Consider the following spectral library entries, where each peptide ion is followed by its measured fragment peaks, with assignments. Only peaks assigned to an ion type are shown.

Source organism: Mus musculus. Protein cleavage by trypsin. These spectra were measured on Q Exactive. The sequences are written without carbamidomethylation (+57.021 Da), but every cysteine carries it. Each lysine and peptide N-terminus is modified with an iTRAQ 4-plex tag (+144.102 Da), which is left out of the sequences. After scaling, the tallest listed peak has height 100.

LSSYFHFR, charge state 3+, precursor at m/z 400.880
110.071,62.5 = imm(H)
112.087,2.6 = imm(R-NH3)
120.081,100.0 = imm(F)
136.076,77.1 = imm(Y)
145.109,18.5 = whole tag
157.108,1.9 = y1-H2O
158.092,11.7 = y1-NH3
175.119,48.8 = y1
230.127,19.3 = y3++
230.198,7.7 = a1
257.140,18.5 = int. FH-CO
258.193,15.6 = b1
285.135,31.6 = int. FH
303.661,1.7 = y4++
305.161,14.7 = y2-NH3
322.187,50.8 = y2
327.215,5.0 = b2-H2O
345.226,8.3 = b2
404.263,13.5 = a3
414.247,42.7 = b3-H2O
432.257,27.1 = b3
442.219,11.3 = y3-NH3
448.198,1.5 = int. YFH
459.246,43.5 = y3
567.326,13.6 = a4
577.311,10.1 = b4-H2O
589.288,2.0 = y4-NH3
595.321,2.9 = b4
606.315,15.2 = y4
769.381,2.8 = y5
856.410,2.0 = y6
943.443,2.7 = y7
Estimated confidence: 0.99

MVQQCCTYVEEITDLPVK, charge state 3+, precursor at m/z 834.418
133.043,8.3 = imm(C(cam))
136.076,48.3 = imm(Y)
145.109,14.6 = whole tag
169.133,4.6 = int. PV-CO
197.128,7.3 = int. PV
201.123,7.4 = int. VE-CO
215.139,5.1 = int. IT
217.081,4.4 = int. TD
229.119,13.8 = int. VE
241.082,5.5 = int. EE-H2O
259.093,12.0 = int. EE
276.150,7.6 = b1
291.214,72.5 = y1
326.170,5.2 = int. DLP
330.165,6.5 = int. ITD
358.160,5.2 = int. VEE
375.218,14.1 = b2
390.283,21.2 = y2
487.336,100.0 = y3
503.277,30.8 = b3
600.420,35.4 = y4
631.335,31.2 = b4
715.449,11.1 = y5
763.370,5.5 = a5
791.364,18.0 = b5
816.496,19.3 = y6
929.575,4.1 = y7
951.396,8.4 = b6
1024.451,4.5 = a7
1034.434,26.5 = b7-H2O
1052.447,21.1 = b7
1187.512,6.9 = a8
1197.499,6.4 = b8-H2O
1215.510,10.1 = b8
1314.571,4.3 = b9
Estimated confidence: 0.99